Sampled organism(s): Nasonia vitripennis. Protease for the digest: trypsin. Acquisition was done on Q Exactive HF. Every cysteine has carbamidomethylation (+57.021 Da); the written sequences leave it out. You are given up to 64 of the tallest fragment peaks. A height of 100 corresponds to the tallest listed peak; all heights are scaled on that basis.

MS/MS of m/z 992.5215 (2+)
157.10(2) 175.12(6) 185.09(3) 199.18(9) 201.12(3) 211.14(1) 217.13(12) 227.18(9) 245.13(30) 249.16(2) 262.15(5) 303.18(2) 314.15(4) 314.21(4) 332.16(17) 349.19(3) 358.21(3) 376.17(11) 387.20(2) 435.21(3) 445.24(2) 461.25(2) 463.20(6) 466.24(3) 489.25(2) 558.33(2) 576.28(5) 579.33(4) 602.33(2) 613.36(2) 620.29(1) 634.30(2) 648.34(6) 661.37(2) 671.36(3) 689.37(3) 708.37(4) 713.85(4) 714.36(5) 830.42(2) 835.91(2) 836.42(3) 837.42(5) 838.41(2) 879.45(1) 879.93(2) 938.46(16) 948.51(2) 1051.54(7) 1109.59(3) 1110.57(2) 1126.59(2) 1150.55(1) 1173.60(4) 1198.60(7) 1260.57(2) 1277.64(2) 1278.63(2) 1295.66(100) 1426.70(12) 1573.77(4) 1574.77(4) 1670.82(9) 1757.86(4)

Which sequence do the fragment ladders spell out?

The precursor sits at m/z 992.5215 with charge 2+, so the neutral mass is 1983.028 Da.

Stepping through the y ions from the C-terminus, beginning from water plus a proton (19.018):
y1 175.12: +156.10 = R
y2 303.18: +128.06 = Q
y3 466.24: +163.06 = Y
y4 579.33: +113.09 = L/I
y5 708.37: +129.04 = E
y6 837.42: +129.05 = E
y7 938.46: +101.04 = T
y8 1051.54: +113.08 = L/I
y9 1198.60: +147.06 = F
y10 1295.66: +97.06 = P
y11 1426.70: +131.04 = M
y12 1573.77: +147.07 = F
y13 1670.82: +97.05 = P
y14 1757.86: +87.04 = S
The last y ion falls 226.18 short of MH+, which corresponds to tentatively L/I + L/I

b ions, from the N-terminus, starting at a proton (1.007):
b2 227.18: +226.17 = tentatively L/I + L/I
b3 314.21: +87.03 = S
b5 558.33: +244.12 = a mass that would fit F + P, or L/I + M
b6 689.37: +131.04 = M

Sequence with mass gaps: <gap 226.17>SPFMPFLTEELYQR. Any L could be I.

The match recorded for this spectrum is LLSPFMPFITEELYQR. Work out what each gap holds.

The gap of 226.17 is LL, calculated 226.168.
Its calculated mass is 1983.018 Da, and the precursor gives 1983.028.

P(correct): 0.90
Peak assignments: 157.10: internal SP-CO | 175.12: y1 | 185.09: internal SP | 199.18: a2 | 201.12: internal LS | 217.13: internal PF-CO | 227.18: b2 | 245.13: internal PF | 303.18: y2 | 314.15: internal SPF-H2O | 314.21: b3 | 332.16: internal SPF | 358.21: internal PFI | 376.17: internal PFM | 445.24: internal LSPF | 463.20: internal SPFM | 466.24: y3 | 489.25: internal MPFI | 558.33: b5 | 579.33: y4 | 620.29: internal PFMPF | 648.34: y10++ | 671.36: b6-H2O | 689.37: b6 | 708.37: y5 | 713.85: y11++ | 714.36: y11++ isotope | 835.91: y13++ | 836.42: y13++ isotope | 837.42: y6 | 938.46: y7 | 1051.54: y8 | 1198.60: y9 | 1277.64: y10-H2O | 1278.63: y10-NH3 | 1295.66: y10 | 1426.70: y11 | 1573.77: y12 | 1574.77: y12 isotope | 1670.82: y13 | 1757.86: y14